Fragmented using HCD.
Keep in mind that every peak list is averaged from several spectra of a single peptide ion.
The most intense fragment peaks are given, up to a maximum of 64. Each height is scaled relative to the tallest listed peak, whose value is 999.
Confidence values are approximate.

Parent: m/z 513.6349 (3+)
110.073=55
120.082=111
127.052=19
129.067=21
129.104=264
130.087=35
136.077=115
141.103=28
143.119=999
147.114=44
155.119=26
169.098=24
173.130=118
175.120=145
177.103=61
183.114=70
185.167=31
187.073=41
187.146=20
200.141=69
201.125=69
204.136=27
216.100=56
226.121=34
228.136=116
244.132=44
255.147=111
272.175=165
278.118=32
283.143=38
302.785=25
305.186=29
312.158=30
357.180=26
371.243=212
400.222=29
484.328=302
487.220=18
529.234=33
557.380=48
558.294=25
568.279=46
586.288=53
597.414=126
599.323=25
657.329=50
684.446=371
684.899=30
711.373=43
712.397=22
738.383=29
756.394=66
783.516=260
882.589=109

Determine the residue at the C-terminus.
R, arginine.

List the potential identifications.
(cam)-LGEGDKVVSLIVPR [98%]

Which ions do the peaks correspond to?
143.119,a1
173.130,int. SL-CO
175.120,y1
183.114,int. SL-H2O
187.073,int. GE
200.141,a2
201.125,int. SL
228.136,b2
244.132,int. DK
255.147,y2-NH3
272.175,y2
357.180,b3
371.243,y3
400.222,int. GDKV
484.328,y4
529.234,b5
597.414,y5
657.329,b6
684.446,y6
684.899,y13 2+
738.383,b7-H2O
756.394,b7
783.516,y7
882.589,y8

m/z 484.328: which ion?
The ion y4 accounts for m/z 484.328: the last 4 residues (IVPR), charge 1+.

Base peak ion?
m/z 143.119 corresponds to a1, i.e. the first residue (L), charge 1+, minus CO.